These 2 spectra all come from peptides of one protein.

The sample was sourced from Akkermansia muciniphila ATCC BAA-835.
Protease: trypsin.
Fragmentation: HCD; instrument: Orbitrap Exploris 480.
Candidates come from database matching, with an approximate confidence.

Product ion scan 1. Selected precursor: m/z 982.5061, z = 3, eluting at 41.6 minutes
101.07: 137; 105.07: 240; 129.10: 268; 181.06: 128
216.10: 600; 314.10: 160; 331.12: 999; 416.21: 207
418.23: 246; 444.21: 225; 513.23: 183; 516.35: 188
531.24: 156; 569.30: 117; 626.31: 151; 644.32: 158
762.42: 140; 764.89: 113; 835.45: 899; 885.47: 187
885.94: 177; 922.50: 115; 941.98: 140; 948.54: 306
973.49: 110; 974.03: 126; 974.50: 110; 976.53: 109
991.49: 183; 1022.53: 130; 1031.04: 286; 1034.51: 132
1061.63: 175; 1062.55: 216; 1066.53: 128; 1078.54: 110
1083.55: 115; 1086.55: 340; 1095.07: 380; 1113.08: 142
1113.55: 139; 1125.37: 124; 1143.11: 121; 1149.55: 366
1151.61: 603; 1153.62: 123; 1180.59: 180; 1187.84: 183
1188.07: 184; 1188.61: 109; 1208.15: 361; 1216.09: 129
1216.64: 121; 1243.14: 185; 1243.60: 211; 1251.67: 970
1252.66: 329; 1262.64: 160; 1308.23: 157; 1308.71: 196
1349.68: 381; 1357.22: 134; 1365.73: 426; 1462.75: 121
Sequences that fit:
1) SQDISLLQNEINKISLSANDMDKQLK (90%)
Assigned peaks:
ion	m/z
Q immonium	101.07
y1-H2O	129.10
b2	216.10
b3-NH3	314.10
b3	331.12
a4	416.21
b4	444.21
b5-H2O	513.23
y4	516.35
b5	531.24
b6-H2O	626.31
b6	644.32
y6	762.42
b8	885.47
y8-H2O	973.49
y17++	974.03
y8-H2O 13C	974.50
parent-H2O+++	976.53
y8	991.49
y18-NH3++	1022.53
y18++	1031.04
b20-H2O++	1083.55
y19-NH3++	1086.55
y19++	1095.07
y20-NH3++	1143.11
y10	1149.55
y20++	1151.61
y21++	1208.15
y22-NH3++	1243.14
y22++	1251.67
y11	1262.64
y12	1349.68
y24-NH3++	1357.22
y24++	1365.73
y13	1462.75

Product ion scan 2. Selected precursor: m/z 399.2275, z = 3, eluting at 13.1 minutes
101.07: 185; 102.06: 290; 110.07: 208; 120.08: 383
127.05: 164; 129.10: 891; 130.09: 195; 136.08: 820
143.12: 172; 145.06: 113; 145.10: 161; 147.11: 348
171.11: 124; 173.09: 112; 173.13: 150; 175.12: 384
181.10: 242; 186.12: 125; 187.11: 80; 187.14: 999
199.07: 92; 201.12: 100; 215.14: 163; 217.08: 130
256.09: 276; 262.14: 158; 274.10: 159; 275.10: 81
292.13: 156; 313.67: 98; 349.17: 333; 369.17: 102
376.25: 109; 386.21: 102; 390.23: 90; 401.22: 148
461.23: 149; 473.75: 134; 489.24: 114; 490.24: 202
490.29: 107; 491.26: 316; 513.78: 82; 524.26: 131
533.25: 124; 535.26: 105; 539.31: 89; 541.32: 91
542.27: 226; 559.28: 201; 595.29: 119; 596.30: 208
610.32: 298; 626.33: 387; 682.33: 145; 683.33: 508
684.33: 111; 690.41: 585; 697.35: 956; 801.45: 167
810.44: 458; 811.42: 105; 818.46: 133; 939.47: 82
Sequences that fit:
1) TLYQSINTKK (99%)
Assigned peaks:
ion	m/z
Q immonium	101.07
y1-H2O	129.10
y1-NH3	130.09
Y immonium	136.08
y1	147.11
a2	187.14
b2	215.14
y3	376.25
y7-NH3++	401.22
b4-NH3	489.24
y4	490.29
y8++	491.26
y9-NH3++	539.31
y6	690.41
y7-NH3	801.45
y7	818.46

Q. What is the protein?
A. Rad50/SbcC-type AAA domain-containing protein (Amuc_0328, B2UMW2).

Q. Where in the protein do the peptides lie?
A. SQDISLLQNEINKISLSANDMDKQLK (299-324), TLYQSINTKK (406-415).

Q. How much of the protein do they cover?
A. 36 of 671 residues covered (5%).